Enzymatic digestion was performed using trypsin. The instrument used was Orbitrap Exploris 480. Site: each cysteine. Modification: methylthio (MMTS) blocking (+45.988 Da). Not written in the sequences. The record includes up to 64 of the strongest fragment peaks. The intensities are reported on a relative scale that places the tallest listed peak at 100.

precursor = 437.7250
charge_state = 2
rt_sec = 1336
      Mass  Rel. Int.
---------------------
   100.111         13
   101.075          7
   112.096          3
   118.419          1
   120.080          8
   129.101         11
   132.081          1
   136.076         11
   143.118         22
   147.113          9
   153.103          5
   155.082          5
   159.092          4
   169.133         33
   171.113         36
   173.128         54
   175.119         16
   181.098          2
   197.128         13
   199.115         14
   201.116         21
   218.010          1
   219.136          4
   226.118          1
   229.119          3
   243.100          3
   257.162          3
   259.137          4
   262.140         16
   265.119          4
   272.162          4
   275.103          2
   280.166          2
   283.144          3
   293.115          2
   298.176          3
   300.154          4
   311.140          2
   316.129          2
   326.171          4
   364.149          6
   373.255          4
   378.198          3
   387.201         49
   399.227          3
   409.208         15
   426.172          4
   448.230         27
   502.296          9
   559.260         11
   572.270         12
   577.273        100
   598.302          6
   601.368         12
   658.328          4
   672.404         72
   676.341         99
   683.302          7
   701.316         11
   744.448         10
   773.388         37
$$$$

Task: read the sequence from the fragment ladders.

With m/z 437.7250 and charge 2+, the precursor has a neutral mass of 873.435 Da.

y ions read from the C-terminal end; the starting point is water plus a proton (19.018):
y1 175.119: +156.101 = R
y3 448.230: +273.111 = possibly S + W
y4 577.273: +129.043 = E
y5 676.341: +99.068 = V
y6 773.388: +97.047 = P
Beyond the last y ion, up to the whole peptide (MH+): 101.05 = T

That gives TPVE(273.111 Da)R; these steps do not settle the rest.

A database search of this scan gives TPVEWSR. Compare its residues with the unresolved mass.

- WS: calculated 273.111, observed 273.111
Its calculated mass is 873.434 Da, and the precursor gives 873.435.

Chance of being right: 99%
Explained peaks: y1 +R at 175.12, y3 +WS at 448.23, y4 +E at 577.27, y5 +V at 676.34, y6 +P at 773.39, y6(2+) at 387.20, b3 +TPV at 298.18, y4-H2O at 559.26, y5-H2O at 658.33, y6-H2O(2+) at 378.20, b2-H2O at 181.10, b3-H2O at 280.17, b4-H2O at 409.21, a2 at 171.11, int(PV-CO) at 169.13, int(PV) at 197.13, int(VE) at 229.12, int(EW) at 316.13, int(PVE) at 326.17, W immonium at 159.09